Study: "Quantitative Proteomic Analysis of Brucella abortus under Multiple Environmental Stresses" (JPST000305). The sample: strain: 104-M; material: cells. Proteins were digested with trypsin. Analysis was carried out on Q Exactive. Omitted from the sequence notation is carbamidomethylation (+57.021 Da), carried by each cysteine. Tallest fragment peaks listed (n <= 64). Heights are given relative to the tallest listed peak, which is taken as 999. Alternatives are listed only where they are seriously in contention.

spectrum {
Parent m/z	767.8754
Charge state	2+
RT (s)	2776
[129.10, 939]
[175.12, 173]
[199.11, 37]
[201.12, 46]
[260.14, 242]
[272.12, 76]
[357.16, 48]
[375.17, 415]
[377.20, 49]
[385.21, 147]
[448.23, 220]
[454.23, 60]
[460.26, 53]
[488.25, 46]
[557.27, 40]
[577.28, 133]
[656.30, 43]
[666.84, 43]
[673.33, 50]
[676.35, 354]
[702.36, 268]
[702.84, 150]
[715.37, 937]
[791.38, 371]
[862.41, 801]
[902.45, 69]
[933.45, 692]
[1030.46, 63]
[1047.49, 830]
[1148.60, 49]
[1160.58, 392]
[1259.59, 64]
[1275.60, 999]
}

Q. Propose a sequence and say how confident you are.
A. MKDLNAADVEAAMR
Conf.: 99%

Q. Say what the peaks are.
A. 175.12 = y1; 260.14 = b2; 272.12 = int EAA; 357.16 = b3-H2O; 375.17 = b3; 377.20 = y3; 448.23 = y4; 460.26 = a4; 488.25 = b4; 577.28 = y5; 656.30 = b6-NH3; 673.33 = b6; 676.35 = y6; 702.36 = y13^2; 791.38 = y7; 862.41 = y8; 933.45 = y9; 1030.46 = y10-NH3; 1047.49 = y10; 1160.58 = y11; 1275.60 = y12

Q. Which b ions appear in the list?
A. b2, b3, b4 and b6.

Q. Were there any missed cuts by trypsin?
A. 1, namely after K2.

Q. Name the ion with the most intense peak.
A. The signal at m/z 1275.60 corresponds to y12, namely the last 12 residues (DLNAADVEAAMR), charge 1+.